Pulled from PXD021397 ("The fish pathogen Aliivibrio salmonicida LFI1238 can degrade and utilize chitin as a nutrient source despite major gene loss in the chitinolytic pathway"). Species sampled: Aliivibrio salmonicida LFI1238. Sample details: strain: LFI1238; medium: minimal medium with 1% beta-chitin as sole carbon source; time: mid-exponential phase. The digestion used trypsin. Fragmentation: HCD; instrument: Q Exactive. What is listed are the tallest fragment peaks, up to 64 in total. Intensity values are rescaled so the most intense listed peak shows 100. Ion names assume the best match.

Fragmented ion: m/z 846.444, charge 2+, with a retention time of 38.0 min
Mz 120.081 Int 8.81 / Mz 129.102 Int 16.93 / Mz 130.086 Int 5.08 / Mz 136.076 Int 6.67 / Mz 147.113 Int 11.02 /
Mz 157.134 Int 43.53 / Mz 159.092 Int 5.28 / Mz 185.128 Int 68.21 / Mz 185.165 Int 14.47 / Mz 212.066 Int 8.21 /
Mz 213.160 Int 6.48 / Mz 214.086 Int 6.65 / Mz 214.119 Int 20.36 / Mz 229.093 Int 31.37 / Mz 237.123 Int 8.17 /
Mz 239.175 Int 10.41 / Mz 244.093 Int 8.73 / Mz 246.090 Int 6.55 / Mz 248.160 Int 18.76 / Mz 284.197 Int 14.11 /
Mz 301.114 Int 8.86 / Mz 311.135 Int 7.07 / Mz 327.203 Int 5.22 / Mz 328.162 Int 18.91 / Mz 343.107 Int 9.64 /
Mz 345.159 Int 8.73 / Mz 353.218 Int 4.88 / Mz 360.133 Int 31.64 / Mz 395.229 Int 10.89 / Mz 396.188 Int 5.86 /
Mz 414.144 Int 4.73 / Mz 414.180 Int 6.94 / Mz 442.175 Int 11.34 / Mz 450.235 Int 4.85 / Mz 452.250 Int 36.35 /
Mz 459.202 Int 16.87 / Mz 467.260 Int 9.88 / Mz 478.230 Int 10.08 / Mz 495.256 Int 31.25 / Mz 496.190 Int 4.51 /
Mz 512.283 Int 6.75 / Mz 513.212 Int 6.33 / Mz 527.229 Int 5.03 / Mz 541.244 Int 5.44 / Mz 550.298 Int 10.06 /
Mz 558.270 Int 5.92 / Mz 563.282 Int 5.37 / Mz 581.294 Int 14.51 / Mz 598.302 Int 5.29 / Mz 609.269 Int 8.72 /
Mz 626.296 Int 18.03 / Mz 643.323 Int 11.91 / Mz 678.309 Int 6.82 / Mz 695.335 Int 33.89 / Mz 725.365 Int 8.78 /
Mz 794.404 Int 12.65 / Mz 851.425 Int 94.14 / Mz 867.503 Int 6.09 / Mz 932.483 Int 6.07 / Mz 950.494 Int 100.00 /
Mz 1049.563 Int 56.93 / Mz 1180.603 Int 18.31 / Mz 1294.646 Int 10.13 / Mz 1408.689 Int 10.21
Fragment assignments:
ion	m/z
y1	147.113
y2	248.160
y3	395.229
y4	452.250
y5	581.294
y6	695.335
y7	794.404
y8	851.425
y9	950.494
y10	1049.563
y11	1180.603
y12	1294.646
y13	1408.689
b2	185.128
b3	284.197
b5	512.283
b6	643.323
y1-H2O	129.102
y1-NH3	130.086
y5-H2O	563.282
y6-NH3	678.309
y9-H2O	932.483
b5-NH3	495.256
b6-NH3	626.296
b7-NH3	725.365
a2	157.134
LV-CO internal	185.165
LV internal	213.160
VN internal	214.119
NN internal	229.093
NE internal	244.093
NM internal	246.090
NEG internal	301.114
LVN internal	327.203
VNN internal	328.162
NMV internal	345.159
NNM internal	360.133
VNNM internal	459.202
imm. F	120.081
Potential peptides:
- ALVNNMVVGVNEGFTK (high)
Modified residues: none | Share of listed intensity explained: 83% | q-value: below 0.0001 | Protein: Large ribosomal subunit protein uL6 (rplF, B6EPU0) | Residues: 70-85 | Species: Aliivibrio salmonicida | Precursor neutral mass: 1690.873 Da